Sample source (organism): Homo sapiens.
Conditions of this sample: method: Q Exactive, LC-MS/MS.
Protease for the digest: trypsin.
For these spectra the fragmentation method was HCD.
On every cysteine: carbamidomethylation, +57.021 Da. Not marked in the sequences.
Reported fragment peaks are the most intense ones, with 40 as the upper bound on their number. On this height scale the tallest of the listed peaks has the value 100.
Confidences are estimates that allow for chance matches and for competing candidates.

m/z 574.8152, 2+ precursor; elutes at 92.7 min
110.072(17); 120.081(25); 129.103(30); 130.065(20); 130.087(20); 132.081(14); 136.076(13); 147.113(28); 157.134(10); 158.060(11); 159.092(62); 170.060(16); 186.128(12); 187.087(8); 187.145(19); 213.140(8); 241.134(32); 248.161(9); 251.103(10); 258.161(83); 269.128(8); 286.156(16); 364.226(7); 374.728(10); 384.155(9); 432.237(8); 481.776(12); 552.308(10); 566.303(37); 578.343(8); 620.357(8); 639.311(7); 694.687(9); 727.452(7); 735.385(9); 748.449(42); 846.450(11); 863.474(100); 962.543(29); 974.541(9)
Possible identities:
- WVDGIRQFK: 99%
Calculated monoisotopic mass: 1147.6138 Da | Precursor mass error: +1.8 ppm | Matched intensity: 65% | Bond coverage: 5 of 8 | Organism: Homo sapiens | Residues the ladder does not order: G4-I5, R6-F8
Interpreted peaks: Imm-F at 120.081, y(1)-18 at 129.103, y(1)-17 at 130.087, y(1) at 147.113, Imm-W at 159.092, a(2) at 258.161, b(2) at 286.156, y(6)^2+ at 374.728, y(7)^2+ at 432.237, y(8)^2+ at 481.776, prec-17^2+ at 566.303, y(4) at 578.343, y(6) at 748.449, y(7)-17 at 846.450, y(7) at 863.474, y(8) at 962.543